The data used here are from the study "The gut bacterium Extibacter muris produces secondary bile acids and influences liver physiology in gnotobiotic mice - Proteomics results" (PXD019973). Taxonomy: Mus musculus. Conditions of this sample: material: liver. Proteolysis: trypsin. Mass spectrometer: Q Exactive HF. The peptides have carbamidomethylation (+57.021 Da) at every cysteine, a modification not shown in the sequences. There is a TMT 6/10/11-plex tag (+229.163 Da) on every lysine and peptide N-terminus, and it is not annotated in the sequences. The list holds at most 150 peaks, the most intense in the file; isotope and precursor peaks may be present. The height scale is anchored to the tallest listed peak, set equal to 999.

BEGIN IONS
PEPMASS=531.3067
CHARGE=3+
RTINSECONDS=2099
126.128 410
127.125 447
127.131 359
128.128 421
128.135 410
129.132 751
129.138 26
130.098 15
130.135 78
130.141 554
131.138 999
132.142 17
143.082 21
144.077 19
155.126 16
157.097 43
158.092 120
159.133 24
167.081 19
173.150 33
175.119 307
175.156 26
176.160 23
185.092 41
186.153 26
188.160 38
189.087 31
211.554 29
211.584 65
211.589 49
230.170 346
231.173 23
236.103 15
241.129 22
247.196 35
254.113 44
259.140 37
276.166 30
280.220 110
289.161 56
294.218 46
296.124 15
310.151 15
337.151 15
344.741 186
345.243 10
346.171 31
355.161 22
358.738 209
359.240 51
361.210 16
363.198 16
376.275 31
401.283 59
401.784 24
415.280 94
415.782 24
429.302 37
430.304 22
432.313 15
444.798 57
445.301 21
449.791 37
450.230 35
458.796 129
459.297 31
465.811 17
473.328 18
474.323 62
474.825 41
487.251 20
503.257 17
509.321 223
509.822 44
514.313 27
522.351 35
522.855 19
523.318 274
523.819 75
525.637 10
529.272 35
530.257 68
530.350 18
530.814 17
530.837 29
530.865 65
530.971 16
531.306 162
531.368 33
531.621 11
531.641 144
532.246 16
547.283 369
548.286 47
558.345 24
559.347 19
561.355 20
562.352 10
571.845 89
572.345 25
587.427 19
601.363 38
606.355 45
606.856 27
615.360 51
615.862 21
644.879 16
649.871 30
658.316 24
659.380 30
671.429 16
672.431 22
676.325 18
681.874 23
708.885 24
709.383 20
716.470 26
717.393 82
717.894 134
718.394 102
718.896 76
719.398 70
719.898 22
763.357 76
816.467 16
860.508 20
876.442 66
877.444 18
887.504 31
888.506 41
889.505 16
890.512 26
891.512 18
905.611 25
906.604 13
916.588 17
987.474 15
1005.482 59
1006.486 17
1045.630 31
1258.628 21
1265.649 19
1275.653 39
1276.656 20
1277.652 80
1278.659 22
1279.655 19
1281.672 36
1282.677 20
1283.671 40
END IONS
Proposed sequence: KELSEPSSTR
How sure: firm, 99%
Intensity explained: 71%; Bonds covered: 9 of 9; Protein: Carbamoyl-phosphate synthase [ammonia], mitochondrial (Cps1, Q8C196); Residues: 841-850; Organism: Mus musculus; Order not shown by the fragments: none
Labelled peaks: y1 = 175.119 | y2 = 276.166 | y3 = 363.198 | y4 = 450.230 | y5 = 547.283 | y6 = 676.325 | y7 = 763.357 | y8 = 876.442 | y9 = 1005.482 | b1 = 587.427 | b1^2+ = 294.218 | b2 = 716.470 | b2^2+ = 358.738 | b3^2+ = 415.280 | b4 = 916.588 | b4^2+ = 458.796 | b5 = 1045.630 | b5^2+ = 523.318 | b6^2+ = 571.845 | b7^2+ = 615.360 | y1-NH3 = 158.092 | y2-NH3 = 259.140 | y3-NH3 = 346.171 | y5-H2O = 529.272 | y6-H2O = 658.316 | y9-H2O = 987.474 | b4-H2O^2+ = 449.791 | b5-H2O^2+ = 514.313 | b7-H2O^2+ = 606.355 | b8-H2O^2+ = 649.871 | parent^3+ = 531.306 | PS-CO internal = 157.097 | PS-H2O internal = 167.081 | PS internal = 185.092 | ST internal = 189.087 | intact tag = 230.170 | tag reporter = 126.128 | tag reporter = 127.125 | tag reporter = 127.131 | tag reporter = 128.128 | tag reporter = 128.135 | tag reporter = 129.132 | tag reporter = 129.138 | tag reporter = 130.135 | tag reporter = 130.141 | tag reporter = 131.138 | tag reporter isotope = 132.142 | intact tag isotope = 231.173 | b2^2+ isotope = 359.240 | b3^2+ isotope = 415.782 | b4^2+ isotope = 459.297 | b5^2+ isotope = 523.819 | parent^3+ isotope = 531.641 | y5 isotope = 548.286 | b6^2+ isotope = 572.345 | b7-H2O^2+ isotope = 606.856 | b7^2+ isotope = 615.862 | y8 isotope = 877.444 | y9 isotope = 1006.486